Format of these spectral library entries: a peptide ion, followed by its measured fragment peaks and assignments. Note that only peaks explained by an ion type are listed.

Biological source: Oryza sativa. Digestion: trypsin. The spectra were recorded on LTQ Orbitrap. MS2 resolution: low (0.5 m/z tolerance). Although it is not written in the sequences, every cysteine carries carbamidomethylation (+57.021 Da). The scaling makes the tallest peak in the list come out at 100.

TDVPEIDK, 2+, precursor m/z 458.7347
(189.1, 3) <a2>
(217.0, 21) <b2>
(316.0, 19) <b3>
(350.8, 6) <y6^2>
(449.8, 24) <prec-18^2>
(601.3, 100) <y5>
(700.3, 66) <y6>
(815.5, 3) <y7>
Conf.: 99%

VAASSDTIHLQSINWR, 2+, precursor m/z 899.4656
(361.3, 5) <y2>
(475.4, 13) <y3>
(476.5, 3) <y3+i>
(588.5, 8) <y4>
(632.4, 5) <b7>
(658.3, 3) <y5-17>
(675.4, 39) <y5>
(676.5, 4) <y5+i>
(727.5, 8) <b8-18>
(735.4, 7) <y12^2>
(745.5, 3) <b8>
(779.0, 19) <y13^2>
(803.5, 47) <y6>
(804.5, 12) <y6+i>
(814.5, 26) <y14^2>
(916.5, 27) <y7>
(917.6, 11) <y7+i>
(995.5, 31) <b10>
(996.6, 14) <b10+i>
(1053.6, 100) <y8>
(1054.6, 31) <y8+i>
(1123.5, 24) <b11>
(1124.6, 5) <b11+i>
(1166.8, 19) <y9>
(1167.9, 3) <y9+i>
(1210.7, 7) <b12>
(1267.7, 16) <y10>
(1268.7, 7) <y10+i>
(1305.6, 11) <b13-18>
(1382.7, 7) <y11>
(1383.8, 3) <y11+i>
(1469.7, 6) <y12>
Conf.: 99%

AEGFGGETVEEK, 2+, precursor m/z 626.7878
(201.1, 7) <b2>
(258.2, 11) <b3>
(276.2, 5) <y2>
(377.2, 17) <a4>
(405.1, 24) <y3 or b4>
(434.3, 4) <a5>
(444.1, 2) <b5-18>
(462.2, 3) <b5>
(501.3, 5) <b6-18>
(504.3, 3) <y4>
(526.7, 16) <y10^2>
(605.3, 18) <y5>
(617.8, 43) <prec-18^2>
(734.4, 9) <y6>
(749.2, 5) <b8>
(791.2, 26) <y7>
(830.4, 13) <b9-18 or y8-18>
(848.4, 100) <y8>
(959.4, 4) <b10-18>
(995.5, 18) <y9>
(1052.4, 64) <y10>
(1053.5, 3) <y10+i>
Conf.: 99%